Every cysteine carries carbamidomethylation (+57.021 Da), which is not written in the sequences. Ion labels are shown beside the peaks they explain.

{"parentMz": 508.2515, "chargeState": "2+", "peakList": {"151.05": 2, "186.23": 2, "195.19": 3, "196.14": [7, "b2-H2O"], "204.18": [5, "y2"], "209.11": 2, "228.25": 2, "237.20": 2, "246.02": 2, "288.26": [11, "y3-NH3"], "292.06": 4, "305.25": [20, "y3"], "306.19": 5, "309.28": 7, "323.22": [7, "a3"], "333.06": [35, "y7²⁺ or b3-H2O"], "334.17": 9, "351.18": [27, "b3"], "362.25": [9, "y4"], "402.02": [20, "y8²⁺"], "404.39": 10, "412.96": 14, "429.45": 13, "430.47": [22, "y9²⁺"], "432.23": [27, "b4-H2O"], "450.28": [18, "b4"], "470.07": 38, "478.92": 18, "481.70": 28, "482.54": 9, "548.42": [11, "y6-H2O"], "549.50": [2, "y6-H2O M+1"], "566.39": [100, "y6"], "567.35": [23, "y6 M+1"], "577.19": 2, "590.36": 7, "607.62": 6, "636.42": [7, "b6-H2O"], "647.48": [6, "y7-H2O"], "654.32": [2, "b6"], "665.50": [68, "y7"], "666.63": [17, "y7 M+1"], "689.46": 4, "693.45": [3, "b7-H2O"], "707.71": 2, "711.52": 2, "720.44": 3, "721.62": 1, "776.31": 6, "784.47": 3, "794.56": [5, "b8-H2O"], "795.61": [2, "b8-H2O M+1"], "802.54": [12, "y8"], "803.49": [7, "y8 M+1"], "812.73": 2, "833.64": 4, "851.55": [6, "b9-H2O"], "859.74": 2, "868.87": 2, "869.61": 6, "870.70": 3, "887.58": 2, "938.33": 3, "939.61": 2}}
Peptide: [Acetyl]-NGHVGFGTGK, 90%
Modifications: acetylation on the N-terminus
Elemental formula: C44H66N14O14
Theoretical neutral mass: 1014.4883 Da
Explained intensity: 68%
Backbone bonds with an ion: 7 of 9
Protein: Small ribosomal subunit protein uS5 (rpsE, P21467)
Protein positions: 43-52
Stretches of unproven order: G5-F6, G9-K10

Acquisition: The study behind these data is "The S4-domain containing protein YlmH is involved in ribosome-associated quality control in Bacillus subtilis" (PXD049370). Species sampled: Bacillus subtilis subsp. subtilis str. 168. Sample details: strain: 168; material: cells; medium: LB; extract: anti-FLAG affinity pull-down, in-gel tryptic digest. The peptides come from proteins digested with trypsin. Measurements were performed with Q Exactive Plus as the instrument. Fragments were measured at unit resolution, so match them within 0.5 m/z.